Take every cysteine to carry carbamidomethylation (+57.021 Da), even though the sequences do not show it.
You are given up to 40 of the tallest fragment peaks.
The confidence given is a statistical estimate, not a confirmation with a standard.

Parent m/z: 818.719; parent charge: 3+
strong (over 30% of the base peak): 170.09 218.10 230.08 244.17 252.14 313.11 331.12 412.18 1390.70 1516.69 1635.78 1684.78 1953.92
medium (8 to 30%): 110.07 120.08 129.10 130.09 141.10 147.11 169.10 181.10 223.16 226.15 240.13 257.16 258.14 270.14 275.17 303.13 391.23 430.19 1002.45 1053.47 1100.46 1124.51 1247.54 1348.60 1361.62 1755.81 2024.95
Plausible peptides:
  DNTVAPTAPAPASHASDTTEEFPK | 0.99
Intensity explained: 72% | Bonds covered: 13 of 23 | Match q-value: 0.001 | Source protein: Hepatocyte growth factor-regulated tyrosine kinase substrate (LOC118264612, A0A9R0F6H8) | Location: 332-355 | Measured neutral mass: 2453.135 Da
Assigned peaks:
- y14, 1516.69
- b3-H2O, 313.11
- y16, 1684.78
- y2, 244.17
- b3, 331.12
- b2, 230.08
- b4-H2O, 412.18
- y19, 1953.92
- APT-H2O internal, 252.14
- y1-H2O, 129.10
- y1, 147.11
- APT internal, 270.14
- y3, 391.23
- y17, 1755.81
- AP internal, 169.10
- y2-H2O, 226.15
- y20, 2024.95
- y12, 1348.60
- immonium H, 110.07
- y10, 1124.51
- b4, 430.19
- y1-NH3, 130.09
- APA internal, 240.13
- immonium F, 120.08
- a3, 303.13
- AP-CO internal, 141.10
- y9, 1053.47

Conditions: The study's record names Spodoptera frugiperda and Trichoplusia ni. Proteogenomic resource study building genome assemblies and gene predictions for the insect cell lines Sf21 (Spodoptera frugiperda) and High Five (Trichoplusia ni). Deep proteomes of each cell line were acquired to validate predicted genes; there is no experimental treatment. Sample details: strain: Sf21; material: cells; extract: tryptic peptides, high pH reversed-phase prefractionated; method: MaxQuant Andromeda peak list, HCD FTMS. The peptides come from proteins digested with trypsin. These are deconvoluted peaks, so an ion of higher charge, the precursor included, can appear at its 1+ m/z.